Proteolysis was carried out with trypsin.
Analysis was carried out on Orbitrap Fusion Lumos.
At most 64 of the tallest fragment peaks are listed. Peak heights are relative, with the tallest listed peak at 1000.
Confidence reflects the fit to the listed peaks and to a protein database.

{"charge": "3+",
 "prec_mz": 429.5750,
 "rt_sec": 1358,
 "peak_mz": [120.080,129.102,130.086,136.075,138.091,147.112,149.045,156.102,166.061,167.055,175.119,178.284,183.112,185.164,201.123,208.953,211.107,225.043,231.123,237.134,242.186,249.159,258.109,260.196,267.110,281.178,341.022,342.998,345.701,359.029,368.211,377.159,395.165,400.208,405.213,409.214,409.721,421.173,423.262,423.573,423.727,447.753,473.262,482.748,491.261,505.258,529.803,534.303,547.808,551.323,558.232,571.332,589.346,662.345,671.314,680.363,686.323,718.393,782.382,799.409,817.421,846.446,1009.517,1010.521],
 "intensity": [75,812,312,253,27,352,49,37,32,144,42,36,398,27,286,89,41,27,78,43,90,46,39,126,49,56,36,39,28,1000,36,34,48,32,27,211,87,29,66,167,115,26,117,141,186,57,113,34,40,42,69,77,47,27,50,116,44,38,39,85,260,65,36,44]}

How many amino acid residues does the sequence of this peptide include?
10 amino acid residues.

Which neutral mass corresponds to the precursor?
With 1.00728 as the proton mass, (m/z − 1.00728) × 3 = 1285.703 Da.

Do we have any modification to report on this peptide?
No, none to report.

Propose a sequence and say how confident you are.
EVLKHEQYIK (confidence 99%)

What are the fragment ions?
129.102: y1-H2O
130.086: y1-NH3
136.075: immonium Y
147.112: y1
201.123: a2
211.107: b2-H2O
242.186: y2-H2O
258.109: EQ internal
260.196: y2
267.110: HE internal
377.159: HEQ-H2O internal
395.165: HEQ internal
400.208: y6-H2O²⁺
405.213: QYI internal
409.214: y6²⁺
421.173: EQY internal
423.262: y3
423.573: prec-H2O³⁺
423.727: b7-H2O²⁺
473.262: y7²⁺
505.258: b8-H2O²⁺
529.803: y8²⁺
551.323: y4
558.232: HEQY internal
589.346: b5-H2O
662.345: y5-H2O
680.363: y5
718.393: b6-H2O
799.409: y6-H2O
817.421: y6
846.446: b7-H2O
1009.517: b8-H2O
1010.521: b8-H2O iso1

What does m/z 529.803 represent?
The m/z 529.803 peak is y8²⁺, meaning the last 8 residues (LKHEQYIK), charge 2+.

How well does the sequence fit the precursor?
Theory gives m/z 429.5750; the error is then +0.1 ppm.